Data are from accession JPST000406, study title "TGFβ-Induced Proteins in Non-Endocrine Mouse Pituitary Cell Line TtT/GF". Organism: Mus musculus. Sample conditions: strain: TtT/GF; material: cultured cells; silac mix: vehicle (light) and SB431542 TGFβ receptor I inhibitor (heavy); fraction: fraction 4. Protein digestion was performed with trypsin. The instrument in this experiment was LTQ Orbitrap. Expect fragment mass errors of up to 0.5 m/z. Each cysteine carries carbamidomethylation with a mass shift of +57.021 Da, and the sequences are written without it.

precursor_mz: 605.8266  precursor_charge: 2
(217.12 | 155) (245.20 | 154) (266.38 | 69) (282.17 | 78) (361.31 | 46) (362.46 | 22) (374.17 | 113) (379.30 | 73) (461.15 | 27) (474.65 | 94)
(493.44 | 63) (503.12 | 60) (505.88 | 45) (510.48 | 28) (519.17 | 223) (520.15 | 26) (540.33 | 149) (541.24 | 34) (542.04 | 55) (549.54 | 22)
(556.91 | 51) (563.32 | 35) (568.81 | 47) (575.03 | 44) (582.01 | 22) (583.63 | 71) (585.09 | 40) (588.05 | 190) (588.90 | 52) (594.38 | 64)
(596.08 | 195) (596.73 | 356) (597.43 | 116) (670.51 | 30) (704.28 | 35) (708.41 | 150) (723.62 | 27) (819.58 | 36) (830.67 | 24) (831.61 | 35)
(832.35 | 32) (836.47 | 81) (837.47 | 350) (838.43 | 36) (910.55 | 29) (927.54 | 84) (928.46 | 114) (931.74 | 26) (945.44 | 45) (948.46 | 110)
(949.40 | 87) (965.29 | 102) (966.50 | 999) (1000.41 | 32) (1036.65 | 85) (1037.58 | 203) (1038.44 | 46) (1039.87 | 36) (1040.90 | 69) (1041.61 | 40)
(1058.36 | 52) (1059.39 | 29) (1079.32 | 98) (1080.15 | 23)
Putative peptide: MLEENTNILK[Label:13C(6)]
P(correct): 99%
Lower-ranked matches: none
Chemical formula: C45[13C]6H89N13O18S | Calculated monoisotopic mass: 1209.6371 Da | Precursor error: +1.3 ppm | Bond coverage: 8 of 9 | Taxon: Mus musculus | Observed mass: 1209.639 Da | Residues whose order the peaks leave open: L9-K10
Fragment assignments: 217.12 = a2 | 245.20 = b2 | 361.31 = y3-H2O | 374.17 = b3 | 379.30 = y3 | 493.44 = y4 | 503.12 = b4 | 540.33 = y9++ | 594.38 = y5 | 596.73 = precursor-H2O++ | 708.41 = y6 | 832.35 = b7 | 837.47 = y7 | 838.43 = y7 M+1 | 927.54 = b8-H2O | 928.46 = b8-NH3 | 945.44 = b8 | 948.46 = y8-H2O | 966.50 = y8